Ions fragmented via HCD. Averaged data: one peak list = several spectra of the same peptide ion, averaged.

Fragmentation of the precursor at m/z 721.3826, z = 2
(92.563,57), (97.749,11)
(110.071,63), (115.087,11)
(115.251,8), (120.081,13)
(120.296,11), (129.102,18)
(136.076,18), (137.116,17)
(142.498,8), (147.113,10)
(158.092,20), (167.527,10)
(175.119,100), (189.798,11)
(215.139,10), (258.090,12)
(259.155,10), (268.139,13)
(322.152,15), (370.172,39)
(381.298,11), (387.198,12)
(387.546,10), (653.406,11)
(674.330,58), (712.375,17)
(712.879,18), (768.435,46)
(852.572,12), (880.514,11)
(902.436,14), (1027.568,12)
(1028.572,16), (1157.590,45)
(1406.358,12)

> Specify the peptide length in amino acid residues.
The peptide is 13 residues long.

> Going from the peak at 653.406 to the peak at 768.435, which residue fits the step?
The gap equals 115.029 and corresponds to aspartate (D), which has a residue mass of 115.027.

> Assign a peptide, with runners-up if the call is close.
QRAALIDCLAPDR
Chance of being right: 99%

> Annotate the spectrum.
mz,ion
175.12,y1
674.33,y6
768.44,b7
1157.59,y11
370.17,y3-17
158.09,y1-17
712.88,prec-17^2
712.38,prec-18^2
902.44,y8
268.14,b2-17
387.20,y3
653.41,b6

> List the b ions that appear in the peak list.
b6 and b7.

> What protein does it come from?
Outer membrane protein A (ompA, P0A910), residues 316 to 328.

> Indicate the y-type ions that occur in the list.
y1, y3, y6, y8 and y11.